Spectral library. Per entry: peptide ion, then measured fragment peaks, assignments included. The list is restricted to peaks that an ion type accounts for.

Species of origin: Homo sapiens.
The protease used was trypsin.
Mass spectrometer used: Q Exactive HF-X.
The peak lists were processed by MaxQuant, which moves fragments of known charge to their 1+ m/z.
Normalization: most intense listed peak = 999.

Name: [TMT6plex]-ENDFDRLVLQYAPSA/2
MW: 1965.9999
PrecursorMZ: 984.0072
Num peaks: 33
101.071 57 Imm-Q
120.081 62 Imm-F
136.076 150 Imm-Y
157.097 82 int PS-CO
169.097 82 int AP
177.087 120 y2
185.092 234 int PS
230.170 426 tag ion
242.150 65 int LQ
256.129 60 y3-H2O
274.140 660 y3
331.217 74 a1
345.177 72 y4
359.213 86 b1
588.282 286 b3
850.378 169 b5
989.451 79 b6-NH3
1102.537 127 b7-NH3
1117.636 146 y10
1190.634 134 a8
1201.604 104 b8-NH3
1218.631 199 b8
1303.719 106 a9
1331.716 241 b9
1379.732 104 y12
1431.779 272 a10
1459.774 999 b10
1594.841 659 a11
1605.814 66 b11-NH3
1622.837 691 b11
1665.879 472 a12
1693.875 487 b12
1967.004 447 prec
Confidence: near certain

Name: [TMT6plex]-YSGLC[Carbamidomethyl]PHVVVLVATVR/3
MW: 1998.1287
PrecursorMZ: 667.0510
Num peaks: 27
110.071 429 Imm-H
133.043 394 Imm-C(cam)
158.092 78 y1-NH3
175.119 475 y1
199.144 98 int VV
207.124 758 int PH-CO
230.170 296 tag ion
235.119 273 int PH
312.228 100 int VVL
537.287 332 b3
545.341 149 y5
622.377 177 a4
650.371 748 b4
658.424 218 y6
757.493 388 y7
782.407 223 a5
810.402 999 b5
856.561 811 y8
955.629 462 y9
1016.518 818 a7
1044.513 757 b7
1092.688 104 y10
1115.587 185 a8
1143.581 203 b8
1189.740 122 y11
1242.651 192 b9
1341.718 130 b10
Confidence: near certain

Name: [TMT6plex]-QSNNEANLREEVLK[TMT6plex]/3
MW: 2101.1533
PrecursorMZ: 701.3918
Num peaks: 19
230.170 136 tag ion
330.233 24 a1
358.228 44 b1
376.276 86 y1
489.360 46 y2
588.428 33 y3
673.347 26 b4
717.471 20 y4
802.390 50 b5
846.514 32 y5
985.588 22 y6-NH3
987.467 28 b7
1256.657 17 b9
1300.778 62 y9
1514.739 34 b11
1613.810 18 b12
1726.894 28 b13
1744.940 62 y13
2102.161 999 prec
Confidence: near certain